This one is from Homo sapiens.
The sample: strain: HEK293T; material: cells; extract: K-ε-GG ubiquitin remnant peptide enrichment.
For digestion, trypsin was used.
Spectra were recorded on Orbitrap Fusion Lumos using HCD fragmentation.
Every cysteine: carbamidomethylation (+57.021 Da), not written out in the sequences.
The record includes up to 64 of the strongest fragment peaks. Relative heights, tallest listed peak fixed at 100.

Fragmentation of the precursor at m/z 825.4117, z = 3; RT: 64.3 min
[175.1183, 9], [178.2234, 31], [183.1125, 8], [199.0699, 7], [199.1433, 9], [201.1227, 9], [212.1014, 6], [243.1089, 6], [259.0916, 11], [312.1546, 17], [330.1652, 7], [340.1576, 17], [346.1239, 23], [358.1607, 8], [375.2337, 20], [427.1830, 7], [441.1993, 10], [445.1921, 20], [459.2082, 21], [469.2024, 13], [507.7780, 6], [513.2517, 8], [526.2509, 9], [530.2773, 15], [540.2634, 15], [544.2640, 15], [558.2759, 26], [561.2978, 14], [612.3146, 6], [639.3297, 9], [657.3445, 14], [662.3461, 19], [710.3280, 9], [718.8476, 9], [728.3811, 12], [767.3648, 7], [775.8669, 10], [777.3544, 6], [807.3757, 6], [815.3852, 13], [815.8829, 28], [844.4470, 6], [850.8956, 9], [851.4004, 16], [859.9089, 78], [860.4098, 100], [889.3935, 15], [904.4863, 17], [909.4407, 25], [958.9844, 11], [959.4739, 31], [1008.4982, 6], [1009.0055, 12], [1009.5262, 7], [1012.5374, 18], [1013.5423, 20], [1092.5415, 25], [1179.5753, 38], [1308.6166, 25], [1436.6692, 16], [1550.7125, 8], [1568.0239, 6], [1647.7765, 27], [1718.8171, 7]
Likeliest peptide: LSEEVVVAPNQESGMK[GG]TADSLR
Probability: 99%
Could also be: -
Molecular formula: C102H172N30O39S | Calculated monoisotopic mass: 2473.2119 Da | Matched intensity: 75% | Cleavages seen: 17 of 21 | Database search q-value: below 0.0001 | From protein: Zinc finger CCCH domain-containing protein 14 (ZC3H14, Q6PJT7) | Precursor neutral mass: 2473.213 Da | Order not shown by the fragments: L1-S2, G14-M15, A18-D19, S20-L21
Peak annotations:
- 175.1183: y1
- 375.2337: y3
- 561.2978: y5
- 662.3461: y6
- 904.4863: y7
- 1092.5415: y9
- 1179.5753: y10
- 1308.6166: y11
- 1436.6692: y12
- 718.8476: y12 2+
- 1550.7125: y13
- 775.8669: y13 2+
- 1647.7765: y14
- 1718.8171: y15
- 859.9089: y15 2+
- 909.4407: y16 2+
- 958.9844: y17 2+
- 201.1227: b2
- 330.1652: b3
- 459.2082: b4
- 558.2759: b5
- 657.3445: b6
- 710.3280: y12-NH3 2+
- 815.3852: y14-H2O 2+
- 815.8829: y14-NH3 2+
- 850.8956: y15-H2O 2+
- 851.4004: y15-NH3 2+
- 183.1125: b2-H2O
- 312.1546: b3-H2O
- 441.1993: b4-H2O
- 540.2634: b5-H2O
- 639.3297: b6-H2O
- 530.2773: a5
- 199.1433: int VV
- 212.1014: int PN
- 243.1089: int NQ
- 259.0916: int EE
- 346.1239: int SEE
- 358.1607: int EEV
- 445.1921: int SEEV
- 469.2024: int PNQE
- 860.4098: y15 2+ M+1